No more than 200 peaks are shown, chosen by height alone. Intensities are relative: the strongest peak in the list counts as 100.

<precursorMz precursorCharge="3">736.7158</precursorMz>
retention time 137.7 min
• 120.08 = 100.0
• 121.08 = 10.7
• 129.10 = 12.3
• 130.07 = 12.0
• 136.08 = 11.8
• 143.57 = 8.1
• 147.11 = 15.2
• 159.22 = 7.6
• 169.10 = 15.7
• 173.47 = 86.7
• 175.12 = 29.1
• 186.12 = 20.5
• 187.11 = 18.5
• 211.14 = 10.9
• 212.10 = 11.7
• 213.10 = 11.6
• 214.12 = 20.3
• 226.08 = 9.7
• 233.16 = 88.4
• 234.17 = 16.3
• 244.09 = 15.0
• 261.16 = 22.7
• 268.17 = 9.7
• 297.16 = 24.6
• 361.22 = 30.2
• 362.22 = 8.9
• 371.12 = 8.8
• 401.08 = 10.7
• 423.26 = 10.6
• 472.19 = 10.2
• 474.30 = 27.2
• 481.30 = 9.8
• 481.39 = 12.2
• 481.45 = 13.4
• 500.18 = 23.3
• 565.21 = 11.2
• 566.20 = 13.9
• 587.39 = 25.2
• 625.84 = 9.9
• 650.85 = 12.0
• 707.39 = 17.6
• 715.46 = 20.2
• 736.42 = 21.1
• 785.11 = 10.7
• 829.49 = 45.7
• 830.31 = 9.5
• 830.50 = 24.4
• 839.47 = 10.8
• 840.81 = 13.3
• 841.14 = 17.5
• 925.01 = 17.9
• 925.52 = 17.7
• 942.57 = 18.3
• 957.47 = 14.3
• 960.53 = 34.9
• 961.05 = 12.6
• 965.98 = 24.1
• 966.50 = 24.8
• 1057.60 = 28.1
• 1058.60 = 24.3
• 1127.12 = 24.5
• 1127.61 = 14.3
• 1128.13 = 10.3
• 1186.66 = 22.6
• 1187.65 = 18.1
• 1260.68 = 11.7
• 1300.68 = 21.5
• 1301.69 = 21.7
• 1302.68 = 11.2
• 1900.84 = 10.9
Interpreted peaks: y1 175.12, y2 361.22, y3 474.30, y4 587.39, y5 715.46, y6 829.49, y7 942.57, y8 1057.60, y9 1186.66, y10 1300.68, y10^2+ 650.85, y11^2+ 707.39, b2 261.16, y16-NH3^2+ 965.98, a2 233.16, NE-H2O internal 226.08, NE internal 244.09, Imm-F 120.08, Imm-F isotope 121.08, a2 isotope 234.17, y2 isotope 362.22, y6 isotope 830.50, y8 isotope 1058.60, y10 isotope 1301.69, y10 2nd isotope 1302.68
Proposed sequence: FLQGDSFLNEDLNQLIK(+58.01)R
Confidence in the match: favoured, 75%
Neutral mass: 2207.126 Da

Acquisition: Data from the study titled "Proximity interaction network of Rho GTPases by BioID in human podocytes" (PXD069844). Sample species: Homo sapiens. Sample details: material: immortalized podocytes, streptavidin pulldown. Proteins were cut into peptides with trypsin. Mass spectrometer used: Orbitrap Fusion.